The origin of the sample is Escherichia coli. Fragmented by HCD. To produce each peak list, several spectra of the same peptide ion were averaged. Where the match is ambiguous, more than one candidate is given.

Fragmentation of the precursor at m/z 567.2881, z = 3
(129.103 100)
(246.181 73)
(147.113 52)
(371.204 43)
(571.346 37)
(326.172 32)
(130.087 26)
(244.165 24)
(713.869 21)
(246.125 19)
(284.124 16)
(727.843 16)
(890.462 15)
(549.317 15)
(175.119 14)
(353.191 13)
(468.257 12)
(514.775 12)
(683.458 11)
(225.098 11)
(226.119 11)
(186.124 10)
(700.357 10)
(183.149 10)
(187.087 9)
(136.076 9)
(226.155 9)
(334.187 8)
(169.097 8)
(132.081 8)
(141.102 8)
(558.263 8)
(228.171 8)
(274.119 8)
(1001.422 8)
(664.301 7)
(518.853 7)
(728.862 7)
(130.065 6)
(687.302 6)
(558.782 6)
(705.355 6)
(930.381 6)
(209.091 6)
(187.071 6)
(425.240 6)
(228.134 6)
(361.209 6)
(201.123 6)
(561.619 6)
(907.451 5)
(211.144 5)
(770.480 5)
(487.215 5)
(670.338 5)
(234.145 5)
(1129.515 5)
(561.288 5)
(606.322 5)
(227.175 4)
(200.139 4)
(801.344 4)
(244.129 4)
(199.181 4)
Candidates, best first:
1. DKGE[Carbamidomethyl]AENEAKPIDVK 70%
2. [Carbamidomethyl]-DKGEAENEAKPIDVK 15%
3. DK[Carbamidomethyl]GEAENEAKPIDVK 5%
These differ only in where the modification sits.
Protein match: NADH-quinone oxidoreductase subunit I (nuoI, P0AFD6)
Species: Escherichia coli
Ion assignments (top candidate):
  129.103 y1-H2O
  130.087 y1-NH3
  147.113 y1
  226.119 b2-H2O
  228.171 y2-H2O
  244.129 b2
  246.181 y2
  284.124 b3-NH3
  326.172 internal-PID
  361.209 y3
  425.240 internal-PIDV
  487.215 b4
  561.288 precursor-H2O+++
  561.619 precursor-NH3+++
  571.346 y5
  687.302 b6
  700.357 y12++
  727.843 b13++
  728.862 y13++
  770.480 y7
  801.344 b7
  930.381 b8
  1001.422 b9
  1129.515 b10